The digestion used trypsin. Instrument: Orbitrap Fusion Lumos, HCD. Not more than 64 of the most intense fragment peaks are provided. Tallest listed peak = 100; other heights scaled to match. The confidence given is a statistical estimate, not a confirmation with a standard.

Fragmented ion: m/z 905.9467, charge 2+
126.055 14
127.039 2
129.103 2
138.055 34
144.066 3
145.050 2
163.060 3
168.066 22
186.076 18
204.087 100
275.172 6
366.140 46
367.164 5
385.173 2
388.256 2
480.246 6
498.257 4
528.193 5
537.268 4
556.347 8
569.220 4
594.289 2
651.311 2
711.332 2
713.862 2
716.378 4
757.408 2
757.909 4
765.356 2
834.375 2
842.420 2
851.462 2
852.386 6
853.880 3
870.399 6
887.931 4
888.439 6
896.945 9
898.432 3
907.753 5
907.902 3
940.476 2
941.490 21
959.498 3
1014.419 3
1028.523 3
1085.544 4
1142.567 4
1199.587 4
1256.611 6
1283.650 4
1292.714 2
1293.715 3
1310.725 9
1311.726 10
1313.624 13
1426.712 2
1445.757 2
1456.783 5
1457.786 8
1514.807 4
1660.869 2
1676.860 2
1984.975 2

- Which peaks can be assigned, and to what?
  y10 (941.490), y16 (1313.624), p-H2O^2+ (896.945), y6 (556.347), b11-H2O (852.386), y3 (275.172), b5-H2O (480.246), y15 (1256.611), b11 (870.399), b4-H2O (367.164), b5 (498.257), y7 (716.378), y14 (1199.587), y12 (1085.544), y13 (1142.567), b6-H2O (537.268), y11 (1028.523), b7-H2O (594.289), b4 (385.173), b8-H2O (651.311), y17 (1426.712), y17^2+ (713.862), b10-H2O (765.356), y1-H2O (129.103), y4 (388.256)

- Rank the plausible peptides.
  EPSALGGGGGSPGAC(cam)PALGAK [99%]

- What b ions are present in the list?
  b4, b5 and b11.

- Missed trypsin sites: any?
  None were missed.

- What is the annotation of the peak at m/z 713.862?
  The ion observed at m/z 713.862 is y17^2+. It represents the last 17 residues (LGGGGGSPGACPALGAK), charge 2+.

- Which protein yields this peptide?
  Reticulon-3 (Rtn3, Q9ES97, Mus musculus), residues 21 to 41.